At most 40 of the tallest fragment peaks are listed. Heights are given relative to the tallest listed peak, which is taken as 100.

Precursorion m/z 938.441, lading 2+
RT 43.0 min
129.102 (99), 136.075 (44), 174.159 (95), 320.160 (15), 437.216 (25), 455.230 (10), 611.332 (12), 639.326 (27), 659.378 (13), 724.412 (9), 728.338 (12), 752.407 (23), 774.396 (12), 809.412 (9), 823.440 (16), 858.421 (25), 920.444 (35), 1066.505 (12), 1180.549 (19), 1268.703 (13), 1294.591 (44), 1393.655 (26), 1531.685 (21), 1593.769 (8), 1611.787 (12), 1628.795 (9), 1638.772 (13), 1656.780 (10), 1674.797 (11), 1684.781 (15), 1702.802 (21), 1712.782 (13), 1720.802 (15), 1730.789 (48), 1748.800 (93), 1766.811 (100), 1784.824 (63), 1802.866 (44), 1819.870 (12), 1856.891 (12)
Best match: VGYYVNNEYDLEELR [secure]
Modifications: none; Molecular formula: C84H122N20O29; Calculated monoisotopic mass: 1874.8687 Da; Precursor neutral mass: 1874.867 Da
Peak identities:
129.102,a2
136.075,Y immonium
320.160,b3
659.378,y5
774.396,y6
920.444,y7-NH3
1066.505,y8
1180.549,y9
1294.591,y10
1393.655,y11

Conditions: The proteins underwent trypsin digestion.